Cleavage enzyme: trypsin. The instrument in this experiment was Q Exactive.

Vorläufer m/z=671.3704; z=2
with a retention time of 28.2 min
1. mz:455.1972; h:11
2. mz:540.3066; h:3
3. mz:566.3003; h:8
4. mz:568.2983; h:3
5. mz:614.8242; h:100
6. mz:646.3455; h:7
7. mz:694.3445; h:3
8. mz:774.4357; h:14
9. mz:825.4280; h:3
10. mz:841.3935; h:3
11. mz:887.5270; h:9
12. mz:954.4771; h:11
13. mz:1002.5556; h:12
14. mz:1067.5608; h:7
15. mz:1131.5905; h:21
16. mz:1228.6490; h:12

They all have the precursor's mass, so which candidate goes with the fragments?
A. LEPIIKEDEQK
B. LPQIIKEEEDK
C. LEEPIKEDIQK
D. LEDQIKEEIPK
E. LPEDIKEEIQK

Choice E, LPEDIKEEIQK. Match counts for b and y ions: 4 for A, 4 for B, 4 for C, 2 for D and 12 for E.

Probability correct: 99%
Peak annotations: 540.3066 (a5), 566.3003 (y9^2+), 568.2983 (b5), 614.8242 (y10^2+), 646.3455 (y5), 774.4357 (y6), 825.4280 (b7), 887.5270 (y7), 954.4771 (b8), 1002.5556 (y8), 1067.5608 (b9), 1131.5905 (y9), 1228.6490 (y10)